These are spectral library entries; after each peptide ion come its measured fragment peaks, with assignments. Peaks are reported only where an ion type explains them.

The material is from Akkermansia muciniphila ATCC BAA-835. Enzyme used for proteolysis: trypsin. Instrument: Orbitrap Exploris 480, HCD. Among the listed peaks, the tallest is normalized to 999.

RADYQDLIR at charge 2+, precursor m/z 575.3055
101.0715=26 imm Q
112.0869=52 imm R-NH3
136.0752=29 imm Y
157.1081=80 y1-H2O
158.0924=64 y1-NH3
175.1188=480 y1
228.1462=37 b2
271.1772=91 y2-NH3
288.2025=32 y2
326.1440=34 b3-NH3
343.1722=393 b3
375.1639=53 b6^2+
384.2628=21 y3-NH3
401.2867=666 y3
499.2888=29 y4-NH3
506.2339=35 b4
516.3138=27 y4
566.2974=77 precursor-H2O^2+
566.7910=999 precursor-NH3^2+
634.2925=62 b5
644.3785=46 y5
732.2919=150 b6-NH3
749.3209=902 b6
807.4357=461 y6
845.3797=58 b7-NH3
862.4045=364 b7
922.4618=105 y7
947.4955=139 a8
958.4628=26 b8-NH3
975.4880=246 b8
993.4991=225 y8
Estimated confidence: firm, 99%